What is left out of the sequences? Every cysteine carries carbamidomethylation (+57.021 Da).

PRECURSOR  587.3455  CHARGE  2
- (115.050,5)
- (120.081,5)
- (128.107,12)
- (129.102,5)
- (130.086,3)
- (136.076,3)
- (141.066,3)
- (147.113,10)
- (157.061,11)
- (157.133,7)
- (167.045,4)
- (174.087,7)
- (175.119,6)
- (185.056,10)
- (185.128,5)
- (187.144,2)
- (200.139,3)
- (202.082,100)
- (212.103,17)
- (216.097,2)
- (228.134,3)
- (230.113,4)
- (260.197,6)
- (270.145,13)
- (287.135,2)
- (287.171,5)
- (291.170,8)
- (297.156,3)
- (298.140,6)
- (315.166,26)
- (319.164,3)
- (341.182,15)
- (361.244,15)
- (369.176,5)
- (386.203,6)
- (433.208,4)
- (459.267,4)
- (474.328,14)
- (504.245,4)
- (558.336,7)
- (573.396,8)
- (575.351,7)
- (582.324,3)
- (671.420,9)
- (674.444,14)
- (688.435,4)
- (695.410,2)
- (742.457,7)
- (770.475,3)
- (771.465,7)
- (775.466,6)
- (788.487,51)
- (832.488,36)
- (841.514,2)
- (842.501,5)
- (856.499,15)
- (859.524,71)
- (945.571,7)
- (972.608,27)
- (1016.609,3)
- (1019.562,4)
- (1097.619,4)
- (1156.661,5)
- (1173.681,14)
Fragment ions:
y1-18: 129.102
y1-17: 130.086
y1: 147.113
int LA-28: 157.133
a2: 174.087
b2-17: 185.056
int LA: 185.128
int NL-28: 200.139
b2: 202.082
int NT: 216.097
int NL: 228.134
y2: 260.197
int ANT: 287.135
a3: 287.171
b3-18: 297.156
b3-17: 298.140
b3: 315.166
y3: 361.244
b4-17: 369.176
b4: 386.203
y4: 474.328
y5: 573.396
y6: 674.444
y7-18: 770.475
y7-17: 771.465
y7: 788.487
y8-18: 841.514
y8-17: 842.501
y8: 859.524
y9: 972.608
parent: 1173.681
Putative peptide: SNLANTVLTLK, probability 99%
Elemental formula: C51H92N14O17
Precursor error: -0.0 ppm
Share of listed intensity explained: 65%
Neutral mass: 1172.676 Da

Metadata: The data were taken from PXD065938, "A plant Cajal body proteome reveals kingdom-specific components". The specimen is from Nicotiana benthamiana. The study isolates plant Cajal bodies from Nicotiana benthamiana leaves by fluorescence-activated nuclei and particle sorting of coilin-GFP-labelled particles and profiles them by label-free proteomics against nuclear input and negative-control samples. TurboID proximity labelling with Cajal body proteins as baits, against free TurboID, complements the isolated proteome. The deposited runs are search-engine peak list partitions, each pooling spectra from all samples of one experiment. Sample conditions: material: leaf nuclear fractions and isolated Cajal bodies; extract: fluorescence-activated sorted nuclei and particles, crosslink reversed; method: label-free, Orbitrap Exploris 480, top20 HCD; pooled peak list. Proteins were proteolysed with trypsin. Peaks come from MaxQuant's processed lists, in which most multiply charged fragments are given as 1+.